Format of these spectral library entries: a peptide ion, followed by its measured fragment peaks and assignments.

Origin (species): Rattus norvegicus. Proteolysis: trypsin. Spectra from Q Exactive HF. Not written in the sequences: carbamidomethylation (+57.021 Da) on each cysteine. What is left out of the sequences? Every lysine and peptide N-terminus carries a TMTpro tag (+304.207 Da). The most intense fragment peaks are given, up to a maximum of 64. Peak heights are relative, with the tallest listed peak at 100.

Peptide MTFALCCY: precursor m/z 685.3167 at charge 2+
mz 110.07, rel_int 1
mz 116.02, rel_int 5
mz 120.08, rel_int 11, ion F immonium
mz 136.08, rel_int 9, ion Y immonium
mz 139.05, rel_int 7
mz 154.09, rel_int 1
mz 157.13, rel_int 2
mz 161.04, rel_int 3
mz 165.05, rel_int 2
mz 175.12, rel_int 2
mz 178.06, rel_int 21
mz 182.08, rel_int 6, ion y(1)
mz 183.11, rel_int 2
mz 204.08, rel_int 2
mz 213.03, rel_int 2
mz 230.06, rel_int 1
mz 230.17, rel_int 3
mz 233.18, rel_int 2
mz 252.07, rel_int 2
mz 254.15, rel_int 2
mz 274.12, rel_int 2, ion int. LC
mz 279.08, rel_int 8
mz 280.06, rel_int 6
mz 293.07, rel_int 3, ion int. CC-CO
mz 296.11, rel_int 5
mz 304.04, rel_int 2
mz 305.21, rel_int 4, ion intact tag
mz 321.07, rel_int 10, ion int. CC
mz 324.10, rel_int 12, ion y(2)-H2O
mz 325.09, rel_int 8
mz 342.11, rel_int 23, ion y(2)
mz 342.69, rel_int 1
mz 343.14, rel_int 1
mz 378.21, rel_int 2
mz 408.26, rel_int 4, ion a(1)
mz 436.25, rel_int 17, ion b(1)
mz 451.32, rel_int 2
mz 484.13, rel_int 2, ion y(3)-H2O
mz 487.16, rel_int 2
mz 493.28, rel_int 2
mz 502.14, rel_int 5, ion y(3)
mz 509.31, rel_int 2, ion a(2)
mz 519.29, rel_int 5, ion b(2)-H2O
mz 537.30, rel_int 23, ion b(2)
mz 584.21, rel_int 4
mz 588.21, rel_int 1
mz 614.30, rel_int 3
mz 635.35, rel_int 1
mz 640.35, rel_int 2
mz 656.38, rel_int 10, ion a(3)
mz 666.36, rel_int 10, ion b(3)-H2O
mz 667.33, rel_int 4
mz 683.37, rel_int 1
mz 727.41, rel_int 12, ion a(4)
mz 737.40, rel_int 1, ion b(4)-H2O
mz 754.41, rel_int 2
mz 755.41, rel_int 100, ion b(4)
mz 782.39, rel_int 1
mz 840.50, rel_int 7, ion a(5)
mz 868.49, rel_int 32, ion b(5)
mz 885.52, rel_int 1
mz 937.51, rel_int 8
mz 1000.53, rel_int 5, ion a(6)
mz 1028.52, rel_int 4, ion b(6)
Match confidence: 0.99

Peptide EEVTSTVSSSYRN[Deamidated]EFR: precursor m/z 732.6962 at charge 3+
mz 175.12, rel_int 7, ion y(1)
mz 230.17, rel_int 1
mz 322.19, rel_int 14, ion y(2)
mz 323.22, rel_int 2
mz 434.26, rel_int 2, ion b(1)
mz 451.23, rel_int 7, ion y(3)
mz 563.30, rel_int 5, ion b(2)
mz 566.26, rel_int 2, ion y(4)
mz 662.37, rel_int 6, ion b(3)
mz 745.40, rel_int 2, ion b(4)-H2O
mz 763.42, rel_int 4, ion b(4)
mz 794.45, rel_int 2
mz 814.43, rel_int 1
mz 832.44, rel_int 3, ion b(5)-H2O
mz 850.45, rel_int 2, ion b(5)
mz 868.39, rel_int 1, ion y(6)-NH3
mz 915.47, rel_int 1
mz 933.48, rel_int 3, ion b(6)-H2O
mz 951.50, rel_int 2, ion b(6)
mz 955.43, rel_int 2, ion y(7)-NH3
mz 1042.46, rel_int 4, ion y(8)-NH3
mz 1059.48, rel_int 1, ion y(8)
mz 1086.48, rel_int 2
mz 1111.48, rel_int 1
mz 1116.61, rel_int 1
mz 1129.49, rel_int 10, ion y(9)-NH3
mz 1146.52, rel_int 2, ion y(9)
mz 1228.56, rel_int 3, ion y(10)-NH3
mz 1245.59, rel_int 1, ion y(10)
mz 1329.61, rel_int 2, ion y(11)-NH3
mz 1346.63, rel_int 1, ion y(11)
mz 1400.74, rel_int 1
mz 1416.64, rel_int 3, ion y(12)-NH3
mz 1433.67, rel_int 2, ion y(12)
mz 1474.68, rel_int 2
mz 1517.69, rel_int 4, ion y(13)-NH3
mz 1534.71, rel_int 3, ion y(13)
mz 1585.72, rel_int 5
mz 1616.75, rel_int 1, ion y(14)-NH3
mz 1633.78, rel_int 5, ion y(14)
mz 1688.77, rel_int 1
mz 1714.76, rel_int 4
mz 1730.95, rel_int 1
mz 1745.85, rel_int 6, ion b(13)
mz 1762.82, rel_int 6, ion y(15)
mz 1846.90, rel_int 4, ion a(14)
mz 1874.89, rel_int 10, ion b(14)
mz 1946.89, rel_int 2
mz 1956.07, rel_int 2
mz 1963.90, rel_int 3
mz 1966.91, rel_int 3
mz 1974.90, rel_int 1
mz 1992.93, rel_int 6
mz 1999.91, rel_int 2
mz 2003.92, rel_int 3
mz 2008.93, rel_int 1
mz 2017.92, rel_int 12
mz 2020.93, rel_int 15
mz 2035.94, rel_int 100
mz 2064.94, rel_int 10
mz 2152.05, rel_int 2
mz 2165.06, rel_int 1
mz 2178.06, rel_int 5
mz 2196.07, rel_int 78, ion parent
Match confidence: 0.99

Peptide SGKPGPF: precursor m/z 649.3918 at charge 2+
mz 110.07, rel_int 1
mz 155.08, rel_int 2
mz 179.17, rel_int 1
mz 230.17, rel_int 8
mz 232.18, rel_int 3
mz 233.18, rel_int 5
mz 263.14, rel_int 12, ion y(2)
mz 305.21, rel_int 10, ion intact tag
mz 320.16, rel_int 5, ion y(3)
mz 364.25, rel_int 1, ion a(1)
mz 388.29, rel_int 9
mz 392.25, rel_int 7, ion b(1)
mz 417.21, rel_int 11, ion y(4)
mz 427.29, rel_int 8
mz 449.27, rel_int 4, ion b(2)
mz 466.29, rel_int 8
mz 490.33, rel_int 5
mz 504.33, rel_int 1
mz 552.85, rel_int 1
mz 577.36, rel_int 4
mz 640.39, rel_int 3, ion parent-H2O 2+
mz 652.41, rel_int 3
mz 693.44, rel_int 3
mz 697.45, rel_int 2
mz 703.41, rel_int 2
mz 706.43, rel_int 1
mz 720.43, rel_int 17
mz 721.43, rel_int 32
mz 723.44, rel_int 11
mz 724.44, rel_int 42
mz 749.43, rel_int 5
mz 753.44, rel_int 2
mz 818.49, rel_int 2
mz 833.43, rel_int 1
mz 849.51, rel_int 4, ion y(5)
mz 853.58, rel_int 4, ion a(3)
mz 874.51, rel_int 2
mz 875.51, rel_int 6
mz 878.52, rel_int 5
mz 881.57, rel_int 29, ion b(3)
mz 906.54, rel_int 5, ion y(6)
mz 911.49, rel_int 2
mz 974.57, rel_int 1
mz 990.57, rel_int 2
mz 993.57, rel_int 8
mz 1035.64, rel_int 13, ion b(5)
mz 1065.60, rel_int 4
mz 1068.61, rel_int 4
mz 1107.62, rel_int 1
mz 1118.62, rel_int 3
mz 1122.63, rel_int 6
mz 1136.64, rel_int 60
mz 1140.65, rel_int 90
mz 1150.71, rel_int 5
mz 1166.64, rel_int 3
mz 1251.77, rel_int 2
mz 1297.78, rel_int 100, ion parent
Match confidence: 0.95